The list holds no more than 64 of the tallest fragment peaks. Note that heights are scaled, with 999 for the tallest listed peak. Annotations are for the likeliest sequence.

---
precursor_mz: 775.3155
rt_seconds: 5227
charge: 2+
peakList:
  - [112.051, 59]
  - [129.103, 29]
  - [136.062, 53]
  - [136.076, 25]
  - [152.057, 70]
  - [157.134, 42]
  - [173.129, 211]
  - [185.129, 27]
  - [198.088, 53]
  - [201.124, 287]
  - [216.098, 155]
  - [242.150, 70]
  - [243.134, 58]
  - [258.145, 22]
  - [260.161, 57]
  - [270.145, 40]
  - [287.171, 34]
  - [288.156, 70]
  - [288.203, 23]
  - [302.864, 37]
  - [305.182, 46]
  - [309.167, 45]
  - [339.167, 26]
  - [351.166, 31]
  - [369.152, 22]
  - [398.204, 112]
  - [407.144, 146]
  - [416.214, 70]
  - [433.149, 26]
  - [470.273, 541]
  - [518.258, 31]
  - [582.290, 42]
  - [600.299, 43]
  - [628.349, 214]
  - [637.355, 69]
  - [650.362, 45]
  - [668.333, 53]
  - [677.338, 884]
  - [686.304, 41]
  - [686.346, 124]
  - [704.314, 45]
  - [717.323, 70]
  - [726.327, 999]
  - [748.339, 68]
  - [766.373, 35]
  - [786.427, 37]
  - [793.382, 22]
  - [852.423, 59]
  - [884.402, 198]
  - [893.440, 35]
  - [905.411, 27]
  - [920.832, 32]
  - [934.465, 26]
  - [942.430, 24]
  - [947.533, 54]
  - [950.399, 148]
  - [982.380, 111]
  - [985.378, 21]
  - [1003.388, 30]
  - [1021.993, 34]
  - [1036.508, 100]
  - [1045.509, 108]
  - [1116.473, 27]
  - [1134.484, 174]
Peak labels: 470.273 y4, 748.339 y6 +PT[Phospho], 1045.509 y9 +PSL, 650.362 y6-H3PO4, 947.533 y9-H3PO4, 407.144 b3-H3PO4, 704.314 b6-H3PO4, 982.380 b8-H3PO4, 726.327 p-H3PO4^2+
Sequence: S[Phospho]RT[Phospho]PSLPT[Phospho]PPTR, probability 80% / none of these, probability 20%
Precursor neutral mass: 1548.616 Da

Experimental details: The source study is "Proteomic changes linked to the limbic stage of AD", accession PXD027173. Sample: Homo sapiens. Sample details: material: brain tissue, entorhinal cortex; clinical group: Alzheimer's disease (Braak stage III-IV); extract: Fe(III)-IMAC phosphopeptide enrichment. Enzyme used for proteolysis: trypsin. Fragmentation was carried out by HCD, with Q Exactive HF as the instrument.